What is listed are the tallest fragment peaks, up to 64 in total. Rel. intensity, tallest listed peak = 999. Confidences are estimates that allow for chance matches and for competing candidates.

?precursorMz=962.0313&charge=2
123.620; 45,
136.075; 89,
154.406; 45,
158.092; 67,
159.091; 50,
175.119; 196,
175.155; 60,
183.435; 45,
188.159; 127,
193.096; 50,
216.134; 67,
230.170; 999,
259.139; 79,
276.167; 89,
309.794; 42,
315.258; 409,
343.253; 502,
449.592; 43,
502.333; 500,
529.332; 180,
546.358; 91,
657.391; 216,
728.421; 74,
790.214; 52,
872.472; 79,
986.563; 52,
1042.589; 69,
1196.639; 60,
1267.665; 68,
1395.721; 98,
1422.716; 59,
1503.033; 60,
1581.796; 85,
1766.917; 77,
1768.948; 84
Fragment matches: 175.119: y1 | 276.167: y2 | 502.333: y4 | 343.253: b1 | 529.332: b2 | 657.391: b3 | 728.421: b4 | 872.472: b6 | 1042.589: b8 | 158.092: y1-NH3 | 259.139: y2-NH3 | 315.258: a1 | 136.075: imm Y | 159.091: imm W | 230.170: cleaved tag
Proposed peptide: [+229.1629]-LWQASGLGYTDLITR, probability 99%
Modified residues: a TMT 6/10/11-plex tag on the N-terminus; Formula: C85[13C]4H140N21[15N]O25; Bonds covered: 9 of 14; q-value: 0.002; Residues whose order the peaks leave open: S5-G6, L7-G8, Y9-D11

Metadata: The sample was digested using trypsin.